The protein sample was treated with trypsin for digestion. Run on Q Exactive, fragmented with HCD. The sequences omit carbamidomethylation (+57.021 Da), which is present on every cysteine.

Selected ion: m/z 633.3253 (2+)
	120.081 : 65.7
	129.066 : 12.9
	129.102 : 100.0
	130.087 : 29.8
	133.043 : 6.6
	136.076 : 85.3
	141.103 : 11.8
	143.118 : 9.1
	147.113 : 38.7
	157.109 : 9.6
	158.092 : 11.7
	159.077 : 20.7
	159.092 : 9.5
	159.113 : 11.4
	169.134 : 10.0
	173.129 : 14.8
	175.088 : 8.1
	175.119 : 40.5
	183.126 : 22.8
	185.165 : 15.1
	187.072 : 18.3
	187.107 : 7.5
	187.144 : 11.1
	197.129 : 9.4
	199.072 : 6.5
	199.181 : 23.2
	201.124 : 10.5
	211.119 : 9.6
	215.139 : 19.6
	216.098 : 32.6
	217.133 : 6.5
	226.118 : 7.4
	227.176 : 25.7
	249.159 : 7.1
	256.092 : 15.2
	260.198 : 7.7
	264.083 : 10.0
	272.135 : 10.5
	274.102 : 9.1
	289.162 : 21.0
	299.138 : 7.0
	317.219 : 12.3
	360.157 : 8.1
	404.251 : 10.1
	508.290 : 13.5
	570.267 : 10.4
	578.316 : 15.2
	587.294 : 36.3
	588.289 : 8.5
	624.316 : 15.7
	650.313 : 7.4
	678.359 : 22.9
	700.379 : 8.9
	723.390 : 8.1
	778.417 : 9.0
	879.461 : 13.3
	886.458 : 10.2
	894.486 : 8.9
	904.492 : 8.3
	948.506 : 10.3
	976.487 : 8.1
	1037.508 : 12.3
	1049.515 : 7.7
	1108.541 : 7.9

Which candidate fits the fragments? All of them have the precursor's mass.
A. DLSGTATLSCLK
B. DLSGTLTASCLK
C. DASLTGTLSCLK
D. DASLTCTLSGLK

The answer is D. Match counts for b and y ions: 2 for A, 3 for B, 6 for C and 8 for D.

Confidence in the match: 99%
Matched peaks: y1-H2O at 129.102, y1-NH3 at 130.087, imm C(cam) at 133.043, y1 at 147.113, a2 at 159.077, b2 at 187.072, b3-H2O at 256.092, y2 at 260.198, b3 at 274.102, y3 at 317.219, y4 at 404.251, prec-H2O++ at 624.316, y7 at 778.417, y8 at 879.461
Probable second peptide in the scan: RAPFDLFENR (2+, m/z 632.83): y1 at 175.119, y2 at 289.162, b5 at 587.294, y5 at 678.359, b6 at 700.379, b8 at 976.487, y8 at 1037.508, y9 at 1108.541